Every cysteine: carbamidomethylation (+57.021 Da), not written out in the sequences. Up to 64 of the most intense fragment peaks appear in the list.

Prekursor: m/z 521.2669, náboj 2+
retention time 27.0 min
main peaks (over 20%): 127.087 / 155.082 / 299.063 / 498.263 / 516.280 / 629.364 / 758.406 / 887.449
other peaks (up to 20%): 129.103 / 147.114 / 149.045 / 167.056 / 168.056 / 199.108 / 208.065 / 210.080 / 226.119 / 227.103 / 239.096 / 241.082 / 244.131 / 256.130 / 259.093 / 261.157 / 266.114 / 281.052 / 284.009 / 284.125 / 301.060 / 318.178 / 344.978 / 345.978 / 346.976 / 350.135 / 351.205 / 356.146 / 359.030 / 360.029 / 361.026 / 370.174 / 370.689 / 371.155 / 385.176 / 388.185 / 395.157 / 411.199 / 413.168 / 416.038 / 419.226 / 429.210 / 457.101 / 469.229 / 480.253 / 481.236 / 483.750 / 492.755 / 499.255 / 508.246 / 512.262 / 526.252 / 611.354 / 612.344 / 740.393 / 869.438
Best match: GPEELPTGNK (99%)
Formula: C44H72N12O17
Intensity explained: 74%
Bonds covered: 9 of 9
Protein: Sodium/iodide cotransporter (SLC5A5, Q92911)
Order not fixed by the main ion series: none
Matched peaks:
127.087  a2
129.103  y1-H2O
147.114  y1
155.082  b2
199.108  internal PT
227.103  internal PE
241.082  internal EE-H2O
244.131  y2-NH3
256.130  a3
259.093  internal EE
261.157  y2
266.114  b3-H2O
284.125  b3
318.178  y3
356.146  internal PEE
370.174  internal PTGN
385.176  a4
395.157  b4-H2O
413.168  b4
419.226  y4
469.229  internal PEEL
483.750  y9-H2O++
492.755  y9++
499.255  y5-NH3
508.246  b5-H2O
512.262  p-H2O++
516.280  y5
526.252  b5
611.354  y6-H2O
629.364  y6
740.393  y7-H2O
758.406  y7
869.438  y8-H2O
887.449  y8

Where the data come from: The origin of the sample is Homo sapiens. Proteins were subjected to digestion with trypsin. The experiment used HCD for fragmentation.